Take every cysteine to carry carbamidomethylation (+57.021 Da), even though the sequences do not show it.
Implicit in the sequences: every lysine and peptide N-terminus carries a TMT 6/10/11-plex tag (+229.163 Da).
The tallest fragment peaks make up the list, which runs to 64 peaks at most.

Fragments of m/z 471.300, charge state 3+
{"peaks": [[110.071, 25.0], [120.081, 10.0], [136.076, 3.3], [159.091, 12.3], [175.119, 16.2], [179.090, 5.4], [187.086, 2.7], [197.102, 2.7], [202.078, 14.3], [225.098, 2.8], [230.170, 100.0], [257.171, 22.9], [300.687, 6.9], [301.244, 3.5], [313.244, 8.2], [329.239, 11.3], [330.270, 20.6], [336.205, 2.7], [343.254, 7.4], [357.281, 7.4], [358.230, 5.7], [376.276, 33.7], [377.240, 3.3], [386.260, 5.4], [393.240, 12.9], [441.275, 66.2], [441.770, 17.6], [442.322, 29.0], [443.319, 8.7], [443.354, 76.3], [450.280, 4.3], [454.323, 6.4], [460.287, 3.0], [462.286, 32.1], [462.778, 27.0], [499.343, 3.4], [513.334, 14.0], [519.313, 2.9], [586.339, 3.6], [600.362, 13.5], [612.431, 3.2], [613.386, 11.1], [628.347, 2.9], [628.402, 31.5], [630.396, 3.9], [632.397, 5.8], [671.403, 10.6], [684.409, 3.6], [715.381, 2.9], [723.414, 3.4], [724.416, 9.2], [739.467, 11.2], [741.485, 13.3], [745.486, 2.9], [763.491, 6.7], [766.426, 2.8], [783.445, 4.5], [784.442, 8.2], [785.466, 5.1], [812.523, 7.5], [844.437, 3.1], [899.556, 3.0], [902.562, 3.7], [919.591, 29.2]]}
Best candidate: VIWLASHK
Assignment confidence: 99%
Formula: C62[13C]8H112N14[15N]2O14; Intensity explained: 40%
Fragment assignments: 376.276 (y1) | 513.334 (y2) | 257.171 (y2++) | 600.362 (y3) | 300.687 (y3++) | 671.403 (y4) | 336.205 (y4++) | 329.239 (b1) | 442.322 (b2) | 628.402 (b3) | 741.485 (b4) | 812.523 (b5) | 899.556 (b6) | 301.244 (a1) | 110.071 (Imm-H) | 159.091 (Imm-W) | 230.170 (cleaved tag)

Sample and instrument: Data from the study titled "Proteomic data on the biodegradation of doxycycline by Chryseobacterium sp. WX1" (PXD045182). Derived from Chryseobacterium sp. P567. Sample details: strain: WX1; material: cells; time: 24 h; medium: doxycycline degradation medium. The proteins were cleaved with trypsin. Spectra from Orbitrap Exploris 480, fragmentation method HCD.